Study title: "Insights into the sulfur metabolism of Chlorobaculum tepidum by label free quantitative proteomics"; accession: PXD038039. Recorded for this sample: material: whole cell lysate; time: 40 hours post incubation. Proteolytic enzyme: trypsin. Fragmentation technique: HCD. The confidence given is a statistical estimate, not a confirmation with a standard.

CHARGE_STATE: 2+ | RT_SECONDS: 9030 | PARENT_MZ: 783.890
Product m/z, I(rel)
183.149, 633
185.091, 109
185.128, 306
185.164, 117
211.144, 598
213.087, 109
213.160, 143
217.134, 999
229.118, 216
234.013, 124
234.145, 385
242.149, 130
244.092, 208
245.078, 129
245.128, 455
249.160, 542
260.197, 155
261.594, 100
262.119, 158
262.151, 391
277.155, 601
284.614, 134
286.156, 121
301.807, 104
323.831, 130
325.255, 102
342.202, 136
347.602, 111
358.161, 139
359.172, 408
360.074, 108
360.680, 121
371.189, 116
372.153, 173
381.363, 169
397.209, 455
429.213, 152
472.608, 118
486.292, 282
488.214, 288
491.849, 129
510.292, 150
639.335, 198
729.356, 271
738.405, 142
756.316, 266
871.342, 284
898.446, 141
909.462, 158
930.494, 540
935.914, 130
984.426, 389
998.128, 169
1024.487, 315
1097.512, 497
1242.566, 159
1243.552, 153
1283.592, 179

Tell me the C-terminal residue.
It is arginine (R).

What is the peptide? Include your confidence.
#1 IAVWLLDTDYDSR: high

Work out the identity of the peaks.
185.13: b2
262.15: y2
342.20: int LLD
756.32: y6
871.34: y7
984.43: y8
1097.51: y9
1283.59: y10

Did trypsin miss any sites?
Zero missed sites.

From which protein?
site-specific DNA-methyltransferase (adenine-specific) (CT1729, Q8KBQ5), residues 1038 to 1050.

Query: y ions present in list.
y2, y6, y7, y8, y9 and y10.

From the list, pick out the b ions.
b2.